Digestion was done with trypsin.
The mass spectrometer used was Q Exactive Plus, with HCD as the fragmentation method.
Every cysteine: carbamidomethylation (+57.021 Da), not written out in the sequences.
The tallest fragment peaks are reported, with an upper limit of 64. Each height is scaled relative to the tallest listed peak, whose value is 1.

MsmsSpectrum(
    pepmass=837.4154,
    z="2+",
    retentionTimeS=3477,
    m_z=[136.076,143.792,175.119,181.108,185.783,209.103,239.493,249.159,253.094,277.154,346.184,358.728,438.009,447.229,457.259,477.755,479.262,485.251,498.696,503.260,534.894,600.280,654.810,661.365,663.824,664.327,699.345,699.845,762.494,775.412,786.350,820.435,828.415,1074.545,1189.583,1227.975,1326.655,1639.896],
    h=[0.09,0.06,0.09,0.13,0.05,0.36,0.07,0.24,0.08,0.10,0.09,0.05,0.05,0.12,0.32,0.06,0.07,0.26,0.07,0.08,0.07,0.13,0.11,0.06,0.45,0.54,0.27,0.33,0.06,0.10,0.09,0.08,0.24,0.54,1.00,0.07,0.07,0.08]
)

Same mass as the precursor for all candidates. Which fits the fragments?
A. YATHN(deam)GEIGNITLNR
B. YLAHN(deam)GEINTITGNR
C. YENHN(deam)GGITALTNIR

B fits best.

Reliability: very strong
Marked peaks:
y11	1189.583
y10	1074.545
y12^2 13C	664.327
y12^2	663.824
internal AH	209.103
y13^2 13C	699.845
a4	457.259
y13^2	699.345
b4	485.251
prec-H2O^2	828.415
a2	249.159
b5	600.280
internal AH-CO	181.108
y4	447.229
y7	775.412
b2	277.154
y3	346.184
b7	786.350
Imm-Y	136.076
y1	175.119
internal HN(deam)	253.094
y12	1326.655
y6	661.365